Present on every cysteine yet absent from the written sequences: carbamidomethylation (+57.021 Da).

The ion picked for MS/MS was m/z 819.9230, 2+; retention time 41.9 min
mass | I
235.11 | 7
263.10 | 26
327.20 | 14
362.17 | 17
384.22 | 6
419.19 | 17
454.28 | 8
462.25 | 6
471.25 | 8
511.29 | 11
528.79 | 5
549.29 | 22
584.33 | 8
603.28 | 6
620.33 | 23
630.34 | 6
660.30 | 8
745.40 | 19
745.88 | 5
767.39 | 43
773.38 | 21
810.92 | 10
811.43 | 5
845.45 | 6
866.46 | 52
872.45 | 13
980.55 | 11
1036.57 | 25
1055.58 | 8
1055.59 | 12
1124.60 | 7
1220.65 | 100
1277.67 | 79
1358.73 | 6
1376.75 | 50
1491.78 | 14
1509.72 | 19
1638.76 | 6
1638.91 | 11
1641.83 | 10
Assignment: FDVGPSGIVFASDSLK [confident]
Monoisotopic mass: 1637.8301 Da | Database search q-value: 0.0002 | From protein: Acylamino-acid-releasing enzyme (CCNA_02065, A0A0H3C9P9) | Protein positions: 390-405 | Neutral mass: 1637.831 Da | Cleavage: one end was not made by the enzyme | Order not fixed by the main ion series: P5-S6, D13-K16
Annotated peaks: a(2) = 235.11, b(2) = 263.10, b(3) = 362.17, b(4) = 419.19, y(4) = 462.25, y(5) = 549.29, b(6) = 603.28, y(6) = 620.33, y(13)-18^2+ = 630.34, b(7) = 660.30, y(7) = 767.39, b(8) = 773.38, prec-18^2+ = 810.92, y(8) = 866.46, b(9) = 872.45, y(10) = 1036.57, y(12) = 1220.65, y(13) = 1277.67, y(14)-18 = 1358.73, y(14) = 1376.75, y(15) = 1491.78

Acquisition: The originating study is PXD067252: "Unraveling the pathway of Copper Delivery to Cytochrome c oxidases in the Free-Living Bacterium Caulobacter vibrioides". The sample comes from Caulobacter vibrioides NA1000. Sample details: strain: NA1000; material: whole cells. Digestion was done with trypsin. Mass spectrometer: timsTOF Pro.